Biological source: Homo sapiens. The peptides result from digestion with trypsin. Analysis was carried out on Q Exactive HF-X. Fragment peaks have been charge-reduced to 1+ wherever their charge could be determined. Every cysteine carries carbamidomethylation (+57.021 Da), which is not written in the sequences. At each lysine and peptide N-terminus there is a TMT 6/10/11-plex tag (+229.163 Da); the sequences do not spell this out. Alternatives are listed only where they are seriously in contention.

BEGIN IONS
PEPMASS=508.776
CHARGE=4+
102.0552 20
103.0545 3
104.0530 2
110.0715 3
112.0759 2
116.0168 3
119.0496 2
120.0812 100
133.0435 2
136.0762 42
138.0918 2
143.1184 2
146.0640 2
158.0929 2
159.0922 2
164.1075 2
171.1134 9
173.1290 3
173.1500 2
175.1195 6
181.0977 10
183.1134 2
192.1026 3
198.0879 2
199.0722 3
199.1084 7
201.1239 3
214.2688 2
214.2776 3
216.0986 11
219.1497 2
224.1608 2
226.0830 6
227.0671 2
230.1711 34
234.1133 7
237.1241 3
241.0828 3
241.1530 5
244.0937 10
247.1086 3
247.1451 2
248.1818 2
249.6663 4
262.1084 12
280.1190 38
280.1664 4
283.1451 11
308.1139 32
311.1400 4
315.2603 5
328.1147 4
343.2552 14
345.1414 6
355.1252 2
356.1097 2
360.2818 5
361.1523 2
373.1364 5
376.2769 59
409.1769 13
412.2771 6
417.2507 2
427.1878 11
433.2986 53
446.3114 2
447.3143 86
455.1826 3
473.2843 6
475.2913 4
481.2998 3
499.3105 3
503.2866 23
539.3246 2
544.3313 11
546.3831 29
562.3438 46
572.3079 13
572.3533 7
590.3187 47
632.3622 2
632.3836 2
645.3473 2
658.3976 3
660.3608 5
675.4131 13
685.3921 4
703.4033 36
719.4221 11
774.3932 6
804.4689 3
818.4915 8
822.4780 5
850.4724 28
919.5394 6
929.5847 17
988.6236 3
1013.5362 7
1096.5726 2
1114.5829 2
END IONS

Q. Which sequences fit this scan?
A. LCSLFYTNEEVAK - 0.99

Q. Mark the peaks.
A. immonium E at 102.0552 | immonium F at 120.0812 | immonium C(cam) at 133.0435 | immonium Y at 136.0762 | int VA-CO at 143.1184 | int VA at 171.1134 | int SL-CO at 173.1290 | int SL-H2O at 183.1134 | int TN-H2O at 198.0879 | int SL at 201.1239 | int TN at 216.0986 | y2^2 at 224.1608 | int NE-H2O at 226.0830 | intact tag at 230.1711 | int NE at 244.0937 | int FY-CO at 283.1451 | int FY at 311.1400 | a1 at 315.2603 | b1 at 343.2552 | int TNE at 345.1414 | int NEE-H2O at 355.1252 | int CSL at 361.1523 | int NEE at 373.1364 | y1 at 376.2769 | y2 at 447.3143 | a2 at 475.2913 | b2 at 503.2866 | y3 at 546.3831 | b3-H2O at 572.3079 | b3 at 590.3187 | y4-NH3 at 658.3976 | a4 at 675.4131 | b4-H2O at 685.3921 | b4 at 703.4033 | y5 at 804.4689 | a5 at 822.4780 | b5 at 850.4724 | b6 at 1013.5362 | b7-H2O at 1096.5726 | b7 at 1114.5829

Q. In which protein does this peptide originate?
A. Matrin-3 (MATR3, P43243), residues 805 to 817.

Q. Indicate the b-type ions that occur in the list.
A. b1, b2, b3, b4, b5, b6 and b7.